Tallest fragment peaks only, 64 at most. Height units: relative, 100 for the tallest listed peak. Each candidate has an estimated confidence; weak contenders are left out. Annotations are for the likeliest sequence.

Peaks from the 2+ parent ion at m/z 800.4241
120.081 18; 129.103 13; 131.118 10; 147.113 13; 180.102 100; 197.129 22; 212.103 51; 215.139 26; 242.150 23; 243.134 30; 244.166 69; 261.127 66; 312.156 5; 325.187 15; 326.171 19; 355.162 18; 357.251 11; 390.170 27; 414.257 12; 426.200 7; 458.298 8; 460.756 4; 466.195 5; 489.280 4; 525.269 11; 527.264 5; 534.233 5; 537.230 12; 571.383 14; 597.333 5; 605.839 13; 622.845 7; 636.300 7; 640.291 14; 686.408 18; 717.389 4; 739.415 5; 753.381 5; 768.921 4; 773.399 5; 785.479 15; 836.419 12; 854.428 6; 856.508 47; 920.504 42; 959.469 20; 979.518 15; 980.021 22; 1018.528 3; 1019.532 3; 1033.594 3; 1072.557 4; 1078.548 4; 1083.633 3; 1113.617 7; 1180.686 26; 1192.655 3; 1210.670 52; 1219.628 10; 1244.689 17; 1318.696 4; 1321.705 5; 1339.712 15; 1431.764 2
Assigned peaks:
147.113 y1+
244.166 y2+
357.251 y3+
458.298 y4+
571.383 y5+
686.408 y6+
785.479 y7+
856.508 y8+
1113.617 y10+
1210.670 y11+
605.839 y11++
1339.712 y12+
261.127 b2+
390.170 b3+
129.103 y1-H2O+
1192.655 y11-H2O+
1321.705 y12-H2O+
197.129 b2-CH4SO+
326.171 b3-CH4SO+
1078.548 b10-CH4SO+
355.162 internal PEQ
426.200 internal PEQA
525.269 internal PEQAV
640.291 internal PEQAVD
Best candidate: LM(ox)EPEQAVDLTLPK
Confidence: 90%
Runners-up: none in contention
Mods: oxidation on M2; Chemical formula: C70H118N16O24S; Monoisotopic mass: 1598.8226 Da; Error: +6.9 ppm; Bond coverage: 11 of 13; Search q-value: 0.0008; Protein match: X-ray repair cross-complementing protein 6 (XRCC6, P12956); Residues: 497-510; Taxon: Homo sapiens; Peptide ends: one end was not made by the enzyme

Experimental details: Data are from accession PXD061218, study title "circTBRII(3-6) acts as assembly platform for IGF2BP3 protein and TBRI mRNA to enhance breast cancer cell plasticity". Derived from Homo sapiens. Sample conditions: strain: MDA-MB-231; material: cell lysate; extract: RNA pull-down with biotinylated antisense probe, on-bead tryptic digest. Peptides were generated by digestion with trypsin. Run on Orbitrap Exploris 480, fragmented with HCD.